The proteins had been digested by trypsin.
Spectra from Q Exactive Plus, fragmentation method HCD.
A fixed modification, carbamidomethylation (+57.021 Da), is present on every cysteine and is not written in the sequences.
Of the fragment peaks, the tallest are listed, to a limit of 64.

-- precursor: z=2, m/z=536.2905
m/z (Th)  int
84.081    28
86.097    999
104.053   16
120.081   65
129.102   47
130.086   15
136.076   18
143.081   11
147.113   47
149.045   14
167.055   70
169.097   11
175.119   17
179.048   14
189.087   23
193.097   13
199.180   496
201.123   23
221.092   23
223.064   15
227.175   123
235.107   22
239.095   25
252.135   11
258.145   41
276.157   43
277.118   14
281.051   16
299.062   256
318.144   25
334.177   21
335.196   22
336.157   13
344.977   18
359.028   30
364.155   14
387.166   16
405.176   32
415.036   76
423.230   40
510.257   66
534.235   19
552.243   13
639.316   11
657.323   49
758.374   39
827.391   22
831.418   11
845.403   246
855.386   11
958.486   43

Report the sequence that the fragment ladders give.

The precursor ion (m/z 536.2905, charge 2+) has a neutral mass of 1070.566 Da.

y ions in order from the C-terminus, measured from water plus a proton (19.018):
y1 147.113: +128.095 = K
y2 276.157: +129.044 = E
y3 423.230: +147.073 = F
y4 510.257: +87.027 = S
y5 657.323: +147.066 = F
y6 758.374: +101.051 = T
y7 845.403: +87.029 = S
y8 958.486: +113.083 = L/I
MH+ minus the last y ion: 113.09 = L/I

Peptide match LLSTFSFEK; calc. mass 1070.565 Da. The ladders do not distinguish L from I.

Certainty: 99%
Fragment assignments:
147.11	y1+
276.16	y2+
423.23	y3+
510.26	y4+
657.32	y5+
758.37	y6+
845.40	y7+
958.49	y8+
227.18	b2+
129.10	y1-H2O+
130.09	y1-NH3+
258.15	y2-H2O+
639.32	y5-H2O+
827.39	y7-H2O+
199.18	a2+
189.09	int. ST
201.12	int. LS
235.11	int. FS
277.12	int. FE
318.14	int. STF-H2O
336.16	int. STF
84.08	Imm-K-NH3
86.10	Imm-L/I
120.08	Imm-F